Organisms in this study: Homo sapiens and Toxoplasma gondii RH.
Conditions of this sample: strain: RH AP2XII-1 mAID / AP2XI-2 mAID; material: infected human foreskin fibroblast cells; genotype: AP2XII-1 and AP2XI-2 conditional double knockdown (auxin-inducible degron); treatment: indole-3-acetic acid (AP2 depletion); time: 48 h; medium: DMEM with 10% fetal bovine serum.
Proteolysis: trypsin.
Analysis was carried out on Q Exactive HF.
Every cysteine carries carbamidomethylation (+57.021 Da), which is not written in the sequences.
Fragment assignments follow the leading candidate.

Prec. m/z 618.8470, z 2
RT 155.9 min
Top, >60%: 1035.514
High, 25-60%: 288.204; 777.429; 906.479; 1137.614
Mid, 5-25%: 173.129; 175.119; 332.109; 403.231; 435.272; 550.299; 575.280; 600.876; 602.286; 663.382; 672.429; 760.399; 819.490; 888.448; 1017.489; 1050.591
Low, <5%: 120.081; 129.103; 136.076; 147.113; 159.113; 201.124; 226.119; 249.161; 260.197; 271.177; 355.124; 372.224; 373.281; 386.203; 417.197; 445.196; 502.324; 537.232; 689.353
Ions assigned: y11 = 1137.614; y10 = 1050.591; y6 = 672.429; y7 = 819.490; y4 = 502.324; F immonium = 120.081; b3-18 = 226.119; y3 = 373.281; y1 = 147.113; a2 = 159.113; y1-18 = 129.103; y2 = 260.197
Peptide call: VSGSSFAVELLK [99%]
PTMs: none | Bonds covered: 8 of 11 | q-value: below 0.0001 | Organism: Toxoplasma gondii | Observed mass: 1235.679 Da
Apparently also in the isolation window: SIEENLDLFR (2+, m/z 618.32): y1 = 175.119; b2 = 201.124; y3 = 435.272; y4 = 550.299; y5 = 663.382; y6 = 777.429; y8 = 1035.514